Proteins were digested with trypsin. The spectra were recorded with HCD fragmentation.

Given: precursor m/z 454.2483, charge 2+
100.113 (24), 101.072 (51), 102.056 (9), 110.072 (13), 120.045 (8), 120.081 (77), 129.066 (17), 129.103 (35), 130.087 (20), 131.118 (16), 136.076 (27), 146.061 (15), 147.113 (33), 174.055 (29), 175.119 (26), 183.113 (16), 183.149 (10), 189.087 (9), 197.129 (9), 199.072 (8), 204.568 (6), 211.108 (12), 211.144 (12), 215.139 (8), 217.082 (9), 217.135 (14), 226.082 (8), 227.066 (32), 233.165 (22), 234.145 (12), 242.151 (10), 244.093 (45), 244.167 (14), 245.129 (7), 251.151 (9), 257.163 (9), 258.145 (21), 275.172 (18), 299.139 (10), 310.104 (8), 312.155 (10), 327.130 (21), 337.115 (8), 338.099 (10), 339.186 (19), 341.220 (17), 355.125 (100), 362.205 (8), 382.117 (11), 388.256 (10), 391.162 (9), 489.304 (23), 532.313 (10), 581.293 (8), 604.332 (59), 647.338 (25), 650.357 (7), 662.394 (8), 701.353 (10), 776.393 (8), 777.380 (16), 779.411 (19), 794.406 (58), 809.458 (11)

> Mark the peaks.
m/z 147.113: y1
m/z 275.172: y2
m/z 388.256: y3
m/z 489.304: y4
m/z 604.332: y5
m/z 794.406: y6
m/z 129.103: y1-18
m/z 130.087: y1-17
m/z 257.163: y2-18
m/z 258.145: y2-17
m/z 776.393: y6-18
m/z 777.380: y6-17
m/z 101.072: imm Q

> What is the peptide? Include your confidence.
* IW[Trp->Kynurenin]DTLQK (prob. 0.90)

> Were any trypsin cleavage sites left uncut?
Missed cleavages: none.

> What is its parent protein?
Leucine-rich PPR motif-containing protein, mitochondrial (LRPPRC, P42704), residues 149 to 155.

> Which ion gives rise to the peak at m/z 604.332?
The ion observed at m/z 604.332 is y5. It represents the last 5 residues (DTLQK), charge 1+.

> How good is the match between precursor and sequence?
theoretical_mz=454.2478; error=+1.1 ppm.